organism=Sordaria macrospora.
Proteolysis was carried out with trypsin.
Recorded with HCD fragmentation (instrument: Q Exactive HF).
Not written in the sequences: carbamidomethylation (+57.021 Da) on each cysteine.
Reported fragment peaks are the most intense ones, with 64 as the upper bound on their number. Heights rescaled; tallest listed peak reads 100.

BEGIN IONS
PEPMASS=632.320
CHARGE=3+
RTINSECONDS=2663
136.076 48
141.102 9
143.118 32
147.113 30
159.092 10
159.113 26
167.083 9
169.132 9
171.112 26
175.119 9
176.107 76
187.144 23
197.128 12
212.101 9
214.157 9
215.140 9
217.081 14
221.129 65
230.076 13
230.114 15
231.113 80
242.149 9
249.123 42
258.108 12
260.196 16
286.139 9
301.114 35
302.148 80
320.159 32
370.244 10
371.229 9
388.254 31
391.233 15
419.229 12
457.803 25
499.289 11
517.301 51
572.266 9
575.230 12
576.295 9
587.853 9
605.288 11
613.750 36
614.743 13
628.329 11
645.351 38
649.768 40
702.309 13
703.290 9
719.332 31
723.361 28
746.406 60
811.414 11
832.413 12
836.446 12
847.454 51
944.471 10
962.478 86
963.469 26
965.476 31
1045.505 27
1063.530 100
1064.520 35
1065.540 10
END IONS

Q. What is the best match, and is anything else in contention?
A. FTAVADNITDTTQEQIK
Estimated probability: 99%

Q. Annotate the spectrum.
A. y9 = 1063.530; y8 = 962.478; b2-H2O = 231.113; b3-H2O = 302.148; a2 = 221.129; y6 = 746.406; y7 = 847.454; y4 = 517.301; b2 = 249.123; y5 = 645.351; internal-ADN = 301.114; internal-AV-CO = 143.118; b3 = 320.159; b7 = 719.332; y3 = 388.254; y1 = 147.113; y9-H2O = 1045.505; internal-AV = 171.112; internal-IT-CO = 187.144; y2 = 260.196; internal-TQ = 230.114; a4 = 391.233; internal-TD = 217.081; b7-NH3 = 702.309; internal-DN = 230.076; b4 = 419.229; internal-IT-H2O = 197.128; b8 = 832.413; internal-QE = 258.108; y5-NH3 = 628.329; b6 = 605.288; y4-H2O = 499.289; y3-H2O = 370.244; y8-H2O = 944.471; y3-NH3 = 371.229; internal-IT = 215.140; internal-TQ-H2O = 212.101; internal-VAD = 286.139; internal-QI-CO = 214.157; internal-QI = 242.149

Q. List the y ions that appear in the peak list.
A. y1, y2, y3, y4, y5, y6, y7, y8 and y9.

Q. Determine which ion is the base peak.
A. The m/z 1063.530 peak is y9, meaning the last 9 residues (TDTTQEQIK), charge 1+.